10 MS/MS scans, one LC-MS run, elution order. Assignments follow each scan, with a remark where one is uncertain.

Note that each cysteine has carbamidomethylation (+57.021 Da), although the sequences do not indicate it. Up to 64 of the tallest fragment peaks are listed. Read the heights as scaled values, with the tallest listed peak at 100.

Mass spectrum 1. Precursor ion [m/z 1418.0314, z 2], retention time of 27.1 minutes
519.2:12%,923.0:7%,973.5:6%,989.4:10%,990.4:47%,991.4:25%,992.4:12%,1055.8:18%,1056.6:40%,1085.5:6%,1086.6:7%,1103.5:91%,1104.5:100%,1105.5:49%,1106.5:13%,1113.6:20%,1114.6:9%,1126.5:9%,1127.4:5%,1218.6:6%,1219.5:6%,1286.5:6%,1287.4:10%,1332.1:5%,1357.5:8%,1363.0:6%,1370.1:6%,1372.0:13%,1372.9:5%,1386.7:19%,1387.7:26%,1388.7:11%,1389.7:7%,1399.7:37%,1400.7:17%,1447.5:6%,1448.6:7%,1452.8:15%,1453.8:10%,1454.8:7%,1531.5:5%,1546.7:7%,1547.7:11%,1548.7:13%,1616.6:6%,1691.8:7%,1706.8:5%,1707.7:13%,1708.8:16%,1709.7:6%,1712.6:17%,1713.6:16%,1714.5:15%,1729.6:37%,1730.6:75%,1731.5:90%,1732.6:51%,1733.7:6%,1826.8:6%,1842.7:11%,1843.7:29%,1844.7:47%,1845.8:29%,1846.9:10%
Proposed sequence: ATCCDDHEHCCPADLPVCDTDAGR isolated at M+3
Posterior probability: 0.90
Lower-ranked matches: none
Elemental formula: C108H166N36O44S5; Backbone bonds with an ion: 9 of 23; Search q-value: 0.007; Organism: Chlamydomonas reinhardtii; Measured neutral mass: 2834.048 Da (M+3 peak)
Fragment assignments:
519.2,y5+
973.5,y9-NH3+
989.4,b8+
990.4,y9+
991.4,y9+ 13C
1055.8,y18++
1085.5,y10-H2O+
1086.6,y10-NH3+
1103.5,y10+
1126.5,b9+
1127.4,b9+ 13C
1218.6,y11+
1219.5,y11+ 13C
1286.5,b10+
1372.0,y23-H2O++
1386.7,y13+
1546.7,y14+
1706.8,y15+
1729.6,b14+
1826.8,y16-NH3+
1842.7,b15+
1843.7,y16+

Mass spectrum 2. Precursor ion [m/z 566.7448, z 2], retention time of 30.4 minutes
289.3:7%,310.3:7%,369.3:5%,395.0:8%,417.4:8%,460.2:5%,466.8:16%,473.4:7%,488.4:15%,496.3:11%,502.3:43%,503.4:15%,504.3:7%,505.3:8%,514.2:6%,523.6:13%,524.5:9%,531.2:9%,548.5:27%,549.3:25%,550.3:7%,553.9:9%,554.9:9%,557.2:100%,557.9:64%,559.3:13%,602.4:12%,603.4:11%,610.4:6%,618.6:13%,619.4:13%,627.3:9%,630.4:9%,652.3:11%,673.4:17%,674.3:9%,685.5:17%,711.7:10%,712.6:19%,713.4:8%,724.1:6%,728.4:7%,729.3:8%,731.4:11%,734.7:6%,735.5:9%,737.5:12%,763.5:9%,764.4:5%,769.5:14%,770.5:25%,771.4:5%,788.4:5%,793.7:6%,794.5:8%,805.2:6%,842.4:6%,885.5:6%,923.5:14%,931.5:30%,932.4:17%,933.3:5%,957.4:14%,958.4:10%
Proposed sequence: SSDNTMWYK isolated at M+1
Posterior probability: 0.99
Lower-ranked matches: none
Elemental formula: C49H70N12O17S; Backbone bonds with an ion: 6 of 8; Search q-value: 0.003; Organism: Chlamydomonas reinhardtii; Measured neutral mass: 1131.475 Da (M+1 peak)
Fragment assignments:
310.3,y2+
496.3,y3+
505.3,b5+
557.2,parent-H2O++
610.4,y4-NH3+
627.3,y4+
728.4,y5+
805.2,b7-NH3+
842.4,y6+
957.4,y7+
958.4,y7+ 13C

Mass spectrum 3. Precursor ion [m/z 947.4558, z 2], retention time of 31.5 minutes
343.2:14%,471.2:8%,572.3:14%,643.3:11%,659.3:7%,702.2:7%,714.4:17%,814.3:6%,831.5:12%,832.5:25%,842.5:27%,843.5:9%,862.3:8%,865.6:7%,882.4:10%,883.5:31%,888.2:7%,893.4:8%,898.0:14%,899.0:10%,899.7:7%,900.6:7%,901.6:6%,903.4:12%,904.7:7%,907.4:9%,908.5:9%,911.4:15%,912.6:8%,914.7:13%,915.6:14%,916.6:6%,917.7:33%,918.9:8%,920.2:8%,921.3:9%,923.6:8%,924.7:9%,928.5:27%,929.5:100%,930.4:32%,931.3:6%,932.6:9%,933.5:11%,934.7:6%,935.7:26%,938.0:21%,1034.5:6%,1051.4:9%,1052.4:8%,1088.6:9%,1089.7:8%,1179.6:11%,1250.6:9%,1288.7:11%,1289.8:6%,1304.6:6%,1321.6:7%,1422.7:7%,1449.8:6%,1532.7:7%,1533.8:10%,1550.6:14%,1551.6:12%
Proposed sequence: SGVNSCSLM[+15.9949]VQAATQPAR isolated at M+1
Posterior probability: 0.99
Lower-ranked matches: none
Elemental formula: C75H129N25O28S2; Backbone bonds with an ion: 9 of 17; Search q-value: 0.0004; Organism: Chlamydomonas reinhardtii; Measured neutral mass: 1892.897 Da (M+1 peak)
Fragment assignments:
343.2,y3+
471.2,y4+
572.3,y5+
643.3,y6+
714.4,y7+
842.5,y8+
843.5,y8+ 13C
903.4,y17++
923.6,y9-H2O+
938.0,parent-H2O++
1034.5,b10-NH3+
1051.4,b10+
1052.4,b10+ 13C
1088.6,y10+
1089.7,y10+ 13C
1179.6,b11+
1250.6,b12+
1288.7,y12+
1289.8,y12+ 13C
1304.6,b13-NH3+
1321.6,b13+
1422.7,b14+
1532.7,b15-H2O+
1550.6,b15+
1551.6,b15+ 13C

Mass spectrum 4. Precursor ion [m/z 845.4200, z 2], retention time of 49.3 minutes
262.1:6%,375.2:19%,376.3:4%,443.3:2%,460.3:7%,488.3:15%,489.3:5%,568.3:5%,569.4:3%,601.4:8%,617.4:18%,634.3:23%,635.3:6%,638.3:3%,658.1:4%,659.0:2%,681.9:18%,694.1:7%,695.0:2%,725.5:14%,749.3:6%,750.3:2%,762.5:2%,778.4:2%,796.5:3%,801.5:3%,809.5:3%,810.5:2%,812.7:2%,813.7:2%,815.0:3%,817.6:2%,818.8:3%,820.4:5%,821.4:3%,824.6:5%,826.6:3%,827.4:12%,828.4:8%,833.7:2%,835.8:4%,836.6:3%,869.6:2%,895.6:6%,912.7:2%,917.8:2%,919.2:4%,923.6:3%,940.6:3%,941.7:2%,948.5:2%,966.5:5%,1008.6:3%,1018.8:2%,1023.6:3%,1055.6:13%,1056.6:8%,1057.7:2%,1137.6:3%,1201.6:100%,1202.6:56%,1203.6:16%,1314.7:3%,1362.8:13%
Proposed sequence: FNLIPANVADPGADM[+15.9949]K isolated at M+1
Posterior probability: 0.85
Lower-ranked matches: FNLIPANVADP[+15.9949]GADMK isolated at M+1 (prob. 0.05)
Elemental formula: C74H117N19O24S; Backbone bonds with an ion: 6 of 15; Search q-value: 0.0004; Measured neutral mass: 1688.825 Da (M+1 peak)
Fragment assignments, taking the likeliest candidate:
262.1,b2+
375.2,b3+
376.3,b3+ 13C
488.3,b4+
489.3,b4+ 13C
568.3,b5-NH3+
601.4,y12++
617.4,y6-NH3+
634.3,y6+
635.3,y6+ 13C
638.3,b6-H2O+
749.3,y7+
750.3,y7+ 13C
820.4,y8+
821.4,y8+ 13C
869.6,b8+
923.6,b9-NH3+
940.6,b9+
1055.6,b10+
1056.6,b10+ 13C
1201.6,y12+
1202.6,y12+ 13C
1314.7,y13+

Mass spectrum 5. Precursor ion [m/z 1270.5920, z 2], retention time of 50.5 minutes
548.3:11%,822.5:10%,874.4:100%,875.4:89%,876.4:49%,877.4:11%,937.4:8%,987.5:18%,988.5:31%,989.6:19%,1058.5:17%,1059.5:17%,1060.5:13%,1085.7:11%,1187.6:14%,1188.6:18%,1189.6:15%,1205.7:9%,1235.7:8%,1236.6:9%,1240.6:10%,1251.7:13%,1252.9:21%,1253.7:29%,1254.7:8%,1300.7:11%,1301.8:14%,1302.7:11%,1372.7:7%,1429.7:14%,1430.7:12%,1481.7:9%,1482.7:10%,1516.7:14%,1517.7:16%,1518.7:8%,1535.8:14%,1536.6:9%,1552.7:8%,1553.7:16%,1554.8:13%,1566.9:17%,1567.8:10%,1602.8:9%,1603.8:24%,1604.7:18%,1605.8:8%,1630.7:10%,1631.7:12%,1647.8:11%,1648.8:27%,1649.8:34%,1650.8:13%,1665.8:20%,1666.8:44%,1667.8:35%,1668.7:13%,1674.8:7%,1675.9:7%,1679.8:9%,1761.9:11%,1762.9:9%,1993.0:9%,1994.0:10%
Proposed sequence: SYADDLNSASSGALEALPTQ[+0.9840]GPCSK
Posterior probability: 0.90
Lower-ranked matches: none
Elemental formula: C105H166N28O43S; Backbone bonds with an ion: 13 of 24; Organism: Chlamydomonas reinhardtii; Measured neutral mass: 2539.169 Da
Fragment assignments:
548.3,y5+
937.4,b9+
988.5,y9+
989.6,y9+ 13C
1059.5,y10+
1060.5,y10+ 13C
1188.6,y11+
1189.6,y11+ 13C
1301.8,y12+
1302.7,y12+ 13C
1372.7,y13+
1429.7,y14+
1430.7,y14+ 13C
1481.7,b15+
1482.7,b15+ 13C
1516.7,y15+
1517.7,y15+ 13C
1535.8,b16-NH3+
1536.6,b16-NH3+ 13C
1552.7,b16+
1603.8,y16+
1604.7,y16+ 13C
1647.8,b17-H2O+
1648.8,b17-NH3+
1649.8,b17-NH3+ 13C
1665.8,b17+
1674.8,y17+
1675.9,y17+ 13C
1761.9,y18+
1762.9,b18+
1993.0,b20+
1994.0,b20+ 13C

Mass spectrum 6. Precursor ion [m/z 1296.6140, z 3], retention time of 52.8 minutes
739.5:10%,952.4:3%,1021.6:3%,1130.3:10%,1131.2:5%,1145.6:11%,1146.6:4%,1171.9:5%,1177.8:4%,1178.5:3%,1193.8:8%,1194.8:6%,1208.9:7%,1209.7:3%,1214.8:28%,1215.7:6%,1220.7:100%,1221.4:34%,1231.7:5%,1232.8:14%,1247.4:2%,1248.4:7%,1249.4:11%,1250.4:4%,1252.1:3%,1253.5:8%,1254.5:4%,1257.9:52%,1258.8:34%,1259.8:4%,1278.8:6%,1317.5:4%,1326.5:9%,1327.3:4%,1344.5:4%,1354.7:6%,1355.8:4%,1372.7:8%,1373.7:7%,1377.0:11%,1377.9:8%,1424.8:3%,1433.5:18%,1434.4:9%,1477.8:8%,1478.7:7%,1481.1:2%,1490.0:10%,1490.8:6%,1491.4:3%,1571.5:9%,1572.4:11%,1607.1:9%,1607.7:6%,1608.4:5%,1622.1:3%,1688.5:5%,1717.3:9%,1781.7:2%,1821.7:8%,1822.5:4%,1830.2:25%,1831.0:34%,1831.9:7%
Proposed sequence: NLPEGYAYILTHPGTPCVFYDHFYQEENN[+0.9840]LRK isolated at M+1
Posterior probability: 0.40
Lower-ranked matches: NLPEGYAYILTHPGTPCVFYDHFYQEEN[+0.9840]NLRK isolated at M+1 (prob. 0.35); NLPEGYAYILTHPGTPCVFYDHFYQ[+0.9840]EENNLRK isolated at M+1 (prob. 0.15)
Organism: Chlamydomonas reinhardtii; Measured neutral mass: 3886.820 Da (M+1 peak)
Fragment assignments, taking the likeliest candidate:
952.4,y14++
1021.6,b9+
1130.3,y17++
1145.6,y28+++
1214.8,y30-H2O+++
1220.7,y30+++
1249.4,y20-H2O++
1257.9,y20++
1326.5,y21++
1354.7,b12-H2O+
1355.8,b12-H2O+ 13C
1372.7,b12+
1373.7,b12+ 13C
1377.0,y22++
1433.5,y23++
1490.0,y24++
1571.5,y25++
1607.1,y26++
1717.3,y28++
1821.7,y30-H2O++ or y30-NH3++
1830.2,y30++

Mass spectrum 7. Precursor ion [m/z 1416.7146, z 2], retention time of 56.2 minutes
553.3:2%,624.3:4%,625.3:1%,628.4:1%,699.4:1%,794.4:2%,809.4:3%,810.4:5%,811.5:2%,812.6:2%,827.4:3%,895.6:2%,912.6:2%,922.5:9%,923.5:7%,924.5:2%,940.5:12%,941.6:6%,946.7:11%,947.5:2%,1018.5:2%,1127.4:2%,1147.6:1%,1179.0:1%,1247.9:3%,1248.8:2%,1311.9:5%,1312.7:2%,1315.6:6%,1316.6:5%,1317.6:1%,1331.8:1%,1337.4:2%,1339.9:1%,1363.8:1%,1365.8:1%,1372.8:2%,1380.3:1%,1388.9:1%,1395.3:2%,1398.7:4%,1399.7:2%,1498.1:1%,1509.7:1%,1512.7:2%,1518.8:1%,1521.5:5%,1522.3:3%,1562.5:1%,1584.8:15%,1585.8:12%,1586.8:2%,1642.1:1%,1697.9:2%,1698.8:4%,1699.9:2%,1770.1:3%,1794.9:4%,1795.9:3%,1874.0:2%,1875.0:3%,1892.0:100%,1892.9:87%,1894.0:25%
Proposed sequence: QALTGVAWLPPLPATPAEGAADEAEEAR isolated at M+1
Posterior probability: 0.90
Lower-ranked matches: none
Elemental formula: C125H195N33O42; Backbone bonds with an ion: 7 of 27; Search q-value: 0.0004; Organism: Chlamydomonas reinhardtii; Measured neutral mass: 2831.415 Da (M+1 peak)
Fragment assignments:
624.3,b7-NH3+
625.3,b7-NH3+ 13C
809.4,b8-H2O+
810.4,b8-NH3+
811.5,b8-NH3+ 13C
827.4,b8+
922.5,b9-H2O+
940.5,b9+
941.6,b9+ 13C
946.7,y19++
1018.5,y10+
1247.9,b12+
1248.8,b12+ 13C
1315.6,y13+
1316.6,y13+ 13C
1398.7,y14-H2O+
1584.8,y16+
1585.8,y16+ 13C
1697.9,y17+
1794.9,y18+
1795.9,y18+ 13C
1874.0,y19-H2O+
1892.0,y19+
1892.9,y19+ 13C

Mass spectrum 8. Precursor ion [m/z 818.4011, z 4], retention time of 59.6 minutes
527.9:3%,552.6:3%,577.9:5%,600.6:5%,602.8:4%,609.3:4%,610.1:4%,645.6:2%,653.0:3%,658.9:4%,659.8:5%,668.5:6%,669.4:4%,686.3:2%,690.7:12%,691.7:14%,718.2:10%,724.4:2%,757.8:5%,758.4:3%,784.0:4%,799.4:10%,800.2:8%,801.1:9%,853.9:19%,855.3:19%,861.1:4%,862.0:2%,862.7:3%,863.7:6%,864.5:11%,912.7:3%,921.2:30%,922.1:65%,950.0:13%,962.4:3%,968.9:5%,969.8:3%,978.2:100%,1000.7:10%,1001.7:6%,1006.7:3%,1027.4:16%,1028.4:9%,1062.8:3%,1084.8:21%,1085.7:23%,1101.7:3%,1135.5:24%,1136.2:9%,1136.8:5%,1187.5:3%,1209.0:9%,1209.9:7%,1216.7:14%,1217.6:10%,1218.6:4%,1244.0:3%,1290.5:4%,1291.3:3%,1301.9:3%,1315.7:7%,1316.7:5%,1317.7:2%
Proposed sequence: KGYEVIYFTDVLDEYVMGHLLDYDDKK isolated at M+2
Posterior probability: 0.99
Lower-ranked matches: none
Elemental formula: C151H222N32O47S; Backbone bonds with an ion: 12 of 26; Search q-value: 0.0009; Organism: Chlamydomonas reinhardtii; Measured neutral mass: 3269.575 Da (M+2 peak)
Fragment assignments:
668.5,y5+
690.7,b6+
799.4,y13++
863.7,y14++
921.2,y15++
1000.7,b8+
1001.7,b8+ 13C
1027.4,y17++
1084.8,y18++
1101.7,b9+
1135.5,y19++
1187.5,b20++
1209.0,y20++
1216.7,b10+
1217.6,b10+ 13C
1244.0,b21++
1290.5,y21++
1315.7,b11+
1316.7,b11+ 13C

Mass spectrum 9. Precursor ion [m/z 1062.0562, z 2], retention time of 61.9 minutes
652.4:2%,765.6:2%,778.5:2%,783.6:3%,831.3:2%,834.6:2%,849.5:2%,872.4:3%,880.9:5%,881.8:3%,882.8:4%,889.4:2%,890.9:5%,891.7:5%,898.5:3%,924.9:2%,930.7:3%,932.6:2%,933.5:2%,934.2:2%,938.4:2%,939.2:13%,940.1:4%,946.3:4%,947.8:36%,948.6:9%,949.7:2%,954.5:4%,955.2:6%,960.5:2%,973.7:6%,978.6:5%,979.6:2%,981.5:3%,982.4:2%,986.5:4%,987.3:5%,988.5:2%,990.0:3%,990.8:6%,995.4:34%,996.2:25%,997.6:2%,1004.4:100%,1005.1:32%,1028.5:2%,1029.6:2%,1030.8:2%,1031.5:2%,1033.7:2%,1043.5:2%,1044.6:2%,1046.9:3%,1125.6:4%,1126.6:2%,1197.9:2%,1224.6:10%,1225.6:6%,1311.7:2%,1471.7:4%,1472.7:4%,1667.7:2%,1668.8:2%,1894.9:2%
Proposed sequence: HVDANQLAEFVSCPVLLLP isolated at M+1
Posterior probability: 0.99
Lower-ranked matches: none
Elemental formula: C96H152N24O28S; Backbone bonds with an ion: 8 of 18; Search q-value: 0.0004; Organism: Chlamydomonas reinhardtii; Measured neutral mass: 2122.098 Da (M+1 peak)
Fragment assignments:
849.5,b8+
898.5,y8+
947.8,b17++
960.5,b9-H2O+
978.6,b9+
1004.4,b18++
1125.6,b10+
1224.6,b11+
1225.6,b11+ 13C
1311.7,b12+
1471.7,b13+
1472.7,b13+ 13C

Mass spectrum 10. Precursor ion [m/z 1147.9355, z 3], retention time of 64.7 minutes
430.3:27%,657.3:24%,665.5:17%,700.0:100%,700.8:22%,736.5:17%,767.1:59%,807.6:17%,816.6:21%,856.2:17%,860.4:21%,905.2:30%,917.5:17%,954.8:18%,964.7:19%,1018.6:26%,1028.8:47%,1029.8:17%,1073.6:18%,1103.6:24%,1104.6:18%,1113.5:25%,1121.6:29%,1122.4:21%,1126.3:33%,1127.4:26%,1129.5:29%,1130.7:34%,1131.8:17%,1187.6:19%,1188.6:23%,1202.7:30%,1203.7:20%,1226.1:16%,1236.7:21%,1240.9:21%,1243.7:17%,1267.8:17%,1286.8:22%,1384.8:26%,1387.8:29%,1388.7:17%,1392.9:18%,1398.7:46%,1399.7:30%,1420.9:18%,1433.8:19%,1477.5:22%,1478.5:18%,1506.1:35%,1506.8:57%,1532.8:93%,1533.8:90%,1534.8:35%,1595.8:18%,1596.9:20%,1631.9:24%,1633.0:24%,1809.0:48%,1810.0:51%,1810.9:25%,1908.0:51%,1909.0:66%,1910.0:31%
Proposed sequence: VIEPLLAAEDFSFYGGVVPQAAFTFLGIGDPAK isolated at M+2
Posterior probability: 0.90
Lower-ranked matches: none
Elemental formula: C164H243N35O46; Backbone bonds with an ion: 14 of 32; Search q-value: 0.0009; Organism: Chlamydomonas reinhardtii; Measured neutral mass: 3440.785 Da (M+2 peak)
Fragment assignments:
430.3,y4+
657.3,y7+
665.5,b6+
736.5,b7+
767.1,y15++
807.6,b8+
816.6,y16++
905.2,b17++
917.5,y9+
954.8,b18++
1018.6,y10+
1121.6,y22++
1202.7,b23-H2O++
1236.7,y12+
1243.7,y24-H2O++
1267.8,b12-H2O+
1420.9,b27++
1477.5,b28++
1506.1,b29++
1532.8,y15+
1533.8,y15+ 13C
1595.8,b14+
1596.9,b14+ 13C
1631.9,y16+
1633.0,y16+ 13C
1809.0,b17+
1810.0,b17+ 13C
1908.0,b18+
1909.0,b18+ 13C

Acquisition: The sample was obtained from Chlamydomonas reinhardtii. The sample: run type: fraction series; material: whole cells; fraction: 50. Proteins were subjected to digestion with trypsin. The fragmentation method was CID. Low-resolution MS/MS; allow 0.5 m/z on fragment masses.